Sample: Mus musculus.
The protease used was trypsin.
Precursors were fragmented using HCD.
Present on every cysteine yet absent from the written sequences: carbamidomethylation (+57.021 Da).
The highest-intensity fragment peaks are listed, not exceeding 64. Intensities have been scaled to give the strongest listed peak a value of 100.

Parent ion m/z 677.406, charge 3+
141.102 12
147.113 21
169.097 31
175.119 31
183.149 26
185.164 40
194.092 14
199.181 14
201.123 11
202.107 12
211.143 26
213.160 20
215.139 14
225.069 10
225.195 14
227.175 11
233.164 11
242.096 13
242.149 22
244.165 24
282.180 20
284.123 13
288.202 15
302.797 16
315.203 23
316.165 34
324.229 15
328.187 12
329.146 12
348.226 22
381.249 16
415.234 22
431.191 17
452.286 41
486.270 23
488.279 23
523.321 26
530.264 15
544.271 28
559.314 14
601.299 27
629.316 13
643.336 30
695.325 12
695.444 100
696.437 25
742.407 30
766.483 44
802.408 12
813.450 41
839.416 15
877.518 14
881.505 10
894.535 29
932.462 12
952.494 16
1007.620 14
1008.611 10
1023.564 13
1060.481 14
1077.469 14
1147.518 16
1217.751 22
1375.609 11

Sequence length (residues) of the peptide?
Peptide length = 20 residues.

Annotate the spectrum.
ion	m/z
y(1)	147.113
a(2)	185.164
b(2)	213.160
y(2)	244.165
internal-APL	282.180
internal-DPA	284.123
y(3)	315.203
internal-PAF	316.165
internal-PLL	324.229
b(3)	328.187
y(7)++	348.226
internal-VAPL	381.249
internal-PAFV	415.234
internal-DPAF	431.191
internal-PLLQ	452.286
internal-PAFVA	486.270
internal-PLLQA	523.321
b(6)	643.336
y(7)	695.444
b(7)	742.407
y(8)	766.483
b(8)	813.450
y(9)-NH3	877.518
y(9)	894.535
y(10)	1007.620
y(12)	1217.751

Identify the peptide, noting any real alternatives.
IVDPAFVAPLLQAPALVAPK (secure)